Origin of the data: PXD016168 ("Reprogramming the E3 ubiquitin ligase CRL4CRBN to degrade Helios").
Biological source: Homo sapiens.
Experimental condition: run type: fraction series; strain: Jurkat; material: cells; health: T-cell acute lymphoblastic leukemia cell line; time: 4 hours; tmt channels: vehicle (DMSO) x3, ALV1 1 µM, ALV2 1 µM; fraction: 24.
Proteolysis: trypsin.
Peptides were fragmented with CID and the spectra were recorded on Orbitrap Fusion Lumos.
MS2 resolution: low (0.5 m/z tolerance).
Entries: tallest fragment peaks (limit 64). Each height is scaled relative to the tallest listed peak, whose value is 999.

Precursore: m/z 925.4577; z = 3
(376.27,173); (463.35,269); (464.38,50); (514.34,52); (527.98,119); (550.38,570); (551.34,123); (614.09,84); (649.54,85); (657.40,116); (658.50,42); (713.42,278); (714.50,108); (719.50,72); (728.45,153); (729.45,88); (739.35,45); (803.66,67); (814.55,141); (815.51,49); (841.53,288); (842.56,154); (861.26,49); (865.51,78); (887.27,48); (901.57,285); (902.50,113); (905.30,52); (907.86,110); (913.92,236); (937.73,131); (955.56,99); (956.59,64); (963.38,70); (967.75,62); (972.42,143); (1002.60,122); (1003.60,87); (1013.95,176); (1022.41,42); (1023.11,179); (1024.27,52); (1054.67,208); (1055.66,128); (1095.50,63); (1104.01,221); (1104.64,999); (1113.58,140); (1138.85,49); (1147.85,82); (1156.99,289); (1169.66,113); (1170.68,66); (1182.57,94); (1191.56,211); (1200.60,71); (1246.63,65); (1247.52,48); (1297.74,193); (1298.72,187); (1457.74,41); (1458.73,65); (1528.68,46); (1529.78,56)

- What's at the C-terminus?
  Lysine [K].

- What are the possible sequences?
  [TMT6plex]-GEQIALNVDGAC[Carbamidomethyl]ADETSTYSSK[TMT6plex] 99%

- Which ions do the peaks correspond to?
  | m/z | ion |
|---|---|
| 376.27 | y1 |
| 463.35 | y2 |
| 464.38 | y2+i |
| 527.98 | b8²⁺ |
| 550.38 | y3 |
| 551.34 | y3+i |
| 614.09 | b10²⁺ |
| 649.54 | b11²⁺ |
| 657.40 | b4 |
| 658.50 | b4+i |
| 713.42 | y4 |
| 714.50 | y4+i |
| 728.45 | b5 |
| 739.35 | y11²⁺ |
| 803.66 | y13²⁺ |
| 814.55 | y5 |
| 815.51 | y5+i |
| 841.53 | b6 |
| 842.56 | b6+i |
| 901.57 | y6 |
| 902.50 | y6+i |
| 937.73 | b16²⁺ |
| 955.56 | b7 |
| 956.59 | b7+i |
| 967.75 | y16²⁺ |
| 1002.60 | y7 |
| 1003.60 | y7+i |
| 1054.67 | b8 |
| 1055.66 | b8+i |
| 1104.01 | b19-H2O²⁺ |
| 1147.85 | b20-H2O²⁺ |
| 1156.99 | b20²⁺ |
| 1169.66 | b9 |
| 1170.68 | b9+i |
| 1246.63 | y9 |
| 1247.52 | y9+i |
| 1297.74 | b11 |
| 1298.72 | b11+i |
| 1457.74 | b12 |
| 1528.68 | b13 |

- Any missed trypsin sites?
  It has none.

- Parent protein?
  DNA-directed RNA polymerase III subunit RPC5 (POLR3E, Q9NVU0), residues 74 to 95.

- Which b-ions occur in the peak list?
  b4, b5, b6, b7, b8, b9, b10, b11, b12, b13, b16 and b20.

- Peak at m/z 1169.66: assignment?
  The ion b9 gives the peak at m/z 1169.66; it corresponds to the first 9 residues (GEQIALNVD), charge 1+.